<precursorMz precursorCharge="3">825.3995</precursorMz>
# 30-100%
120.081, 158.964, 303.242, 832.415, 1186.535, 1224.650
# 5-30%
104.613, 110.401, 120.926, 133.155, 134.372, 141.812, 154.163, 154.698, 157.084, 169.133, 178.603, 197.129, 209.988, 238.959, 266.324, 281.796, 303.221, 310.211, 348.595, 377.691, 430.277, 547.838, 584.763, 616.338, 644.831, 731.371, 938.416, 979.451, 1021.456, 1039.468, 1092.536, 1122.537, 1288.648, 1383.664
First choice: RM(ox)PNFFETFPVIM(ox)TDADGVVR
Confidence in the match: fairly confident
Mods: oxidation on M2 and oxidation on M13 | Formula: C110H168N28O33S2 | Precursor error: -0.1 ppm | Source protein: Photosystem II CP47 reaction center protein (psbB, P05429) | Position in protein: 358-378 | Taxon: Synechocystis sp.
Annotation: [(120.08, "imm. F"), (1186.54, "b9"), (832.42, "y8"), (1224.65, "y12-CH4SO"), (979.45, "y9"), (1122.54, "b9-CH4SO"), (1288.65, "y12"), (430.28, "y4"), (1021.46, "b8-H2O"), (197.13, "internal PV"), (644.83, "y12^2"), (938.42, "b7"), (584.76, "b9-H2O^2"), (1039.47, "b8"), (731.37, "y7"), (616.34, "y6"), (1092.54, "y10"), (169.13, "internal PV-CO"), (310.21, "internal PVI")]

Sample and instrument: Sample species: Synechocystis sp. PCC 6803. Experimental condition: strain: FLAG-ChlG/ΔchlG/ΔhliC; genotype: FLAG-tagged ChlG, chlG deletion, hliC knockout; material: thylakoid membranes; treatment: high light (300 µmol photons m-2 s-1); time: 2 h high light; medium: BG11; extract: anti-FLAG pulldown of FLAG-ChlG complexes. Proteins were digested with trypsin. Source instrument: Q Exactive HF.